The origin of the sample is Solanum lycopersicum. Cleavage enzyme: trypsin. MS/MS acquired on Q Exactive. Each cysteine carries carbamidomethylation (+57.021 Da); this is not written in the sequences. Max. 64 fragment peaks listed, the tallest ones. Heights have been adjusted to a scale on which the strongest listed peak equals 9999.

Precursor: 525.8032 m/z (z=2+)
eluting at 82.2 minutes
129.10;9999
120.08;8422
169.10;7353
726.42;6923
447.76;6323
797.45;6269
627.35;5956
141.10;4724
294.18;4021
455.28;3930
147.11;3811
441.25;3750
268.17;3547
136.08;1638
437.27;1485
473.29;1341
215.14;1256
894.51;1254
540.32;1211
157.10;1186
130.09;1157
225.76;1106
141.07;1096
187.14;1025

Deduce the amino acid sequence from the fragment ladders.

Charge 2+ and m/z 525.8032 put the neutral mass of the precursor at 1049.592 Da.

In the y series, reading runs from the C-terminus and begins at water plus a proton (19.018):
y1 147.11: +128.09 = K
y2 294.18: +147.07 = F
y3 441.25: +147.07 = F
y4 540.32: +99.07 = V
y5 627.35: +87.03 = S
y6 726.42: +99.07 = V
y7 797.45: +71.03 = A
y8 894.51: +97.06 = P
Delta (MH+ - last y): 156.09 = maybe R, or G + V; order not shown

These steps get as far as [gap 156.09]PAVSVFFK, leaving the gaps open.

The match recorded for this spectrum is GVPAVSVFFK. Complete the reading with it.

156.09 Da is GV, whose residues add up to 156.090.
Calculated mass 1049.591 Da; observed 1049.592 Da.

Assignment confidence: very high, 99%
Marked peaks: imm F = 120.08 | a2 = 129.10 | y1-NH3 = 130.09 | int PA-CO = 141.10 | y1 = 147.11 | b2 = 157.10 | int PA = 169.10 | int VPA = 268.17 | y2 = 294.18 | y3 = 441.25 | y8^2 = 447.76 | y4 = 540.32 | y5 = 627.35 | y6 = 726.42 | y7 = 797.45 | y8 = 894.51